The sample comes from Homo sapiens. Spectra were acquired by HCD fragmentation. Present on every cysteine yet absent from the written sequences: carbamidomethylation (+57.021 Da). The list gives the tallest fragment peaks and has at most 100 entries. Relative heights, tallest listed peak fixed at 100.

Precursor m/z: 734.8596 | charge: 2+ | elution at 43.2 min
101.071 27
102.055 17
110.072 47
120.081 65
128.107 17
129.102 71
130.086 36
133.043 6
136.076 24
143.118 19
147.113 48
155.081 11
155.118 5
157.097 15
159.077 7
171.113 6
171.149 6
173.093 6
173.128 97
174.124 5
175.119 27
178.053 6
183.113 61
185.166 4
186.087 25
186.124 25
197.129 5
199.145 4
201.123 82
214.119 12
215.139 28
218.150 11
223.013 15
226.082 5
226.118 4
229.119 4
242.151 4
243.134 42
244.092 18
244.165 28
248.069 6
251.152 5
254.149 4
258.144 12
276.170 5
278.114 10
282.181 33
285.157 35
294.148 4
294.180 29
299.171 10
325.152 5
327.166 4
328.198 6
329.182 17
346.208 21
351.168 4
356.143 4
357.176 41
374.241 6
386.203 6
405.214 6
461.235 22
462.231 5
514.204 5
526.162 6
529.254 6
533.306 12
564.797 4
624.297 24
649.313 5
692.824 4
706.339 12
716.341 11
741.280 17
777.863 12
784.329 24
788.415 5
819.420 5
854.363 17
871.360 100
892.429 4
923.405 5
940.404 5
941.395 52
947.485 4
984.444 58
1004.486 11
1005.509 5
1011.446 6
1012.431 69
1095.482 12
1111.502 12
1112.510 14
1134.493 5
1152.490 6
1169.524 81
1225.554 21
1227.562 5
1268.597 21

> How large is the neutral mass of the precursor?
Computed: 1467.705 Da. Method: (m/z − 1.00728) × 2.

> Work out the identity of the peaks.
y(1) (147.113), y(2) (218.150), y(3) (346.208), y(4) (461.235), y(5) (624.297), y(6) (784.329), y(7) (871.360), y(8) (984.444), y(9) (1112.510), y(10) (1169.524), y(11) (1268.597), b(2) (201.123), y(1)-H2O (129.102), y(1)-NH3 (130.086), y(3)-H2O (328.198), y(3)-NH3 (329.182), y(9)-NH3 (1095.482), y(10)-NH3 (1152.490), b(2)-H2O (183.113), b(3)-H2O (282.181), a(2) (173.128), VG internal (157.097), GQ internal (186.087), QL internal (242.151), DQ internal (244.092), SC internal (248.069), TVG internal (258.144), VGQ internal (285.157), GQL internal (299.171), TVGQ internal (386.203), SCYD internal (526.162), Imm-Q (101.071), Imm-C(cam) (133.043), Imm-Y (136.076)

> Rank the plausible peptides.
#1 VTVGQLSCYDQAK - 0.99

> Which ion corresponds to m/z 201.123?
Peak m/z 201.123 -> b(2): the first 2 residues (VT), charge 1+.